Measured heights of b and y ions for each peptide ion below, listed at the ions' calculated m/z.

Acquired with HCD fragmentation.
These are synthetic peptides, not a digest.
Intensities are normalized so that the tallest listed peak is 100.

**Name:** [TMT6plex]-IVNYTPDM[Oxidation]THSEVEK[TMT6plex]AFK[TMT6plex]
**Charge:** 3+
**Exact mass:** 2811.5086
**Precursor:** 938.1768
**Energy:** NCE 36
	[343.254,100] "b1"
	[376.276,51] "y1"
	[442.323,51] "b2"
	[476.323,23] "y4++"
	[523.344,32] "y2"
	[540.845,8] "y5++"
	[556.366,58] "b3"
	[590.379,21] "y6++"
	[594.381,40] "y3"
	[654.900,9] "y7++"
	[698.416,25] "y8++"
	[709.353,2] "b10++"
	[719.429,58] "b4"
	[752.869,4] "b11++"
	[766.945,60] "y9++"
	[820.477,89] "b5"
	[890.987,8] "y11++"
	[951.639,26] "y4"
	[997.027,15] "y13++"
	[1032.556,45] "b7"
	[1047.551,9] "y14++"
	[1080.682,30] "y5"
	[1110.075,6] "b15++"
	[1145.593,9] "b16++"
	[1235.638,6] "y17++"
	[1280.639,8] "b9"
	[1308.793,19] "y7"
	[1395.825,32] "y8"
	[1532.884,8] "y9"

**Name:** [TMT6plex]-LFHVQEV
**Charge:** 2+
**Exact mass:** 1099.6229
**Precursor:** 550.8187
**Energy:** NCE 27
	[118.086,5] "y1"
	[247.129,3] "y2"
	[343.254,3] "b1"
	[363.729,23] "b4++"
	[375.187,15] "y3"
	[427.758,98] "b5++"
	[474.256,3] "y4"
	[490.323,12] "b2"
	[492.279,100] "b6++"
	[627.382,47] "b3"
	[726.450,36] "b4"
	[854.509,5] "b5"

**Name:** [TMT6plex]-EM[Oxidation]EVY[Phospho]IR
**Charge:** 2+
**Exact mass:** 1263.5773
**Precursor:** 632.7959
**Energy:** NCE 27
	[175.119,100] "y1"
	[288.203,9] "y2"
	[359.213,47] "b1"
	[506.248,11] "b2"
	[531.233,16] "y3"
	[630.301,31] "y4"
	[635.291,28] "b3"
	[734.359,22] "b4"
	[759.344,7] "y5"
	[906.379,10] "y6"
	[977.389,15] "b5"
	[1090.473,27] "b6"

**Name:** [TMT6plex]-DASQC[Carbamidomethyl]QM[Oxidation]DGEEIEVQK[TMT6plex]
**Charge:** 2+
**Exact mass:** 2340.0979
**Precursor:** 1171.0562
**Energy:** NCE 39
	[345.197,86] "b1"
	[376.276,100] "y1"
	[416.234,50] "b2"
	[503.266,49] "b3"
	[504.334,96] "y2"
	[603.403,62] "y3"
	[631.325,61] "b4"
	[732.445,52] "y4"
	[791.356,40] "b5"
	[845.529,29] "y5"
	[919.414,43] "b6"
	[974.572,22] "y6"
	[1160.636,54] "y8"
	[1181.476,8] "b8"
	[1275.663,15] "y9"
	[1496.583,3] "b11"

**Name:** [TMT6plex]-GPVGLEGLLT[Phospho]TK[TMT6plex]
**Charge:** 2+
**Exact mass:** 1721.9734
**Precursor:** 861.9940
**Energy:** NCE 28
	[287.192,16] "b1"
	[376.276,40] "y1"
	[477.323,100] "y2"
	[483.313,16] "b3"
	[540.334,14] "b4"
	[653.418,17] "b5"
	[782.461,45] "b6"
	[839.482,14] "b7"
	[941.527,17] "y6"
	[952.567,16] "b8"
	[1065.651,24] "b9"

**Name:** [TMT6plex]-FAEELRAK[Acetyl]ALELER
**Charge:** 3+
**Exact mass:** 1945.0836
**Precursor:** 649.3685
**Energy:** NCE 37
	[175.119,47] "y1"
	[377.239,6] "b1"
	[417.246,18] "y3"
	[448.276,6] "b2"
	[488.277,8] "b6++"
	[577.318,18] "b3"
	[608.848,7] "b8++"
	[620.872,100] "y10++"
	[644.367,12] "b9++"
	[659.372,12] "y5"
	[685.394,15] "y11++"
	[700.909,19] "b10++"
	[706.361,45] "b4"
	[730.409,21] "y6"
	[765.430,61] "b11++"
	[785.433,17] "y13++"
	[819.445,9] "b5"
	[821.972,16] "b12++"
	[886.493,41] "b13++"
	[900.515,14] "y7"
	[971.552,23] "y8"
	[1046.583,9] "b7"

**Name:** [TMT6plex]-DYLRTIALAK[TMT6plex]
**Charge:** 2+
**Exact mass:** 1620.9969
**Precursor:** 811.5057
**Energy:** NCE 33
	[345.197,5] "b1"
	[376.276,17] "y1"
	[447.313,9] "y2"
	[501.337,1] "y7++"
	[508.260,3] "b2"
	[557.879,3] "y8++"
	[560.397,4] "y3"
	[588.353,1] "b8++"
	[621.345,2] "b3"
	[623.871,3] "b9++"
	[631.434,7] "y4"
	[639.411,100] "y9++"
	[744.518,3] "y5"
	[777.446,5] "b4"
	[845.566,7] "y6"
	[878.493,2] "b5"
	[1062.615,2] "b7"
	[1114.751,1] "y8"
	[1175.699,3] "b8"
	[1246.736,4] "b9"
	[1277.814,1] "y9"

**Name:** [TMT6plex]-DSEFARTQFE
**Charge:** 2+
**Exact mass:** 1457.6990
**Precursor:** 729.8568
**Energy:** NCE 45
	[148.060,21] "y1"
	[295.129,17] "y2"
	[345.197,49] "b1"
	[432.229,24] "b2"
	[468.243,6] "b6++"
	[524.235,2] "y4"
	[561.272,100] "b3"
	[582.796,3] "b8++"
	[680.336,30] "y5"
	[708.340,51] "b4"
	[751.373,12] "y6"
	[779.377,21] "b5"
	[898.442,9] "y7"
	[1027.484,2] "y8"
	[1114.516,15] "y9"